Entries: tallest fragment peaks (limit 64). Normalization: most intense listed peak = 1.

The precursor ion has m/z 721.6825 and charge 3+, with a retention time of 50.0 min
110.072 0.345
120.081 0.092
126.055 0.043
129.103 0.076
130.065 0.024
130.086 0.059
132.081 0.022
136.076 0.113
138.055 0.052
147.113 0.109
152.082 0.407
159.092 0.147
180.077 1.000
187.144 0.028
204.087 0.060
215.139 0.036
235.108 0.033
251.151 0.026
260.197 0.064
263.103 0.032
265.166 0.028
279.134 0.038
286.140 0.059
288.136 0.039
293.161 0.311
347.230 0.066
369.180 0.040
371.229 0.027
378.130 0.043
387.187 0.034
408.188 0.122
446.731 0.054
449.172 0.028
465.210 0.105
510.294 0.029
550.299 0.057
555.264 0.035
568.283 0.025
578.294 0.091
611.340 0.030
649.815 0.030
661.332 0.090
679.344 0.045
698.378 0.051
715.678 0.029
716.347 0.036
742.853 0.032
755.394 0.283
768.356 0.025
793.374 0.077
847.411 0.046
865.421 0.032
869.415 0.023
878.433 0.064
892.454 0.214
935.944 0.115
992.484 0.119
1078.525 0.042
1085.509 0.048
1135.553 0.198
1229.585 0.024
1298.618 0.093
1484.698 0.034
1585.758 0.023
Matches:
#1 [Acetyl]-HLDGITWYGWHGSTYSLK	0.99
Modifications: acetylation on the N-terminus; Calculated monoisotopic mass: 2162.0221 Da; Explained intensity: 88%; Protein match: Angiopoietin-related protein 7 (ANGPTL7, O43827); Measured neutral mass: 2162.026 Da; Residues the ladder does not order: none
Fragment ions: 147.113 (y1); 260.197 (y2); 347.230 (y3); 510.294 (y4); 611.340 (y5); 698.378 (y6); 755.394 (y7); 892.454 (y8); 446.731 (y8 2+); 1078.525 (y9); 1135.553 (y10); 568.283 (y10 2+); 1298.618 (y11); 649.815 (y11 2+); 1484.698 (y12); 742.853 (y12 2+); 1585.758 (y13); 793.374 (y13 2+); 878.433 (y15 2+); 935.944 (y16 2+); 992.484 (y17 2+); 180.077 (b1); 293.161 (b2); 408.188 (b3); 465.210 (b4); 578.294 (b5); 679.344 (b6); 865.421 (b7); 1085.509 (b9); 129.103 (y1-H2O); 130.086 (y1-NH3); 869.415 (y15-H2O 2+); 661.332 (b6-H2O); 847.411 (b7-H2O); 152.082 (a1); 265.166 (a2); 550.299 (a5); 715.678 (p-H2O 3+); 187.144 (IT-CO internal); 215.139 (IT internal); 286.140 (LDG internal); 288.136 (TW internal); 387.187 (DGIT internal); 110.072 (imm H); 136.076 (imm Y); 159.092 (imm W)

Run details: Sample organism: Homo sapiens. Proteins were proteolysed with trypsin. Fragmentation = HCD.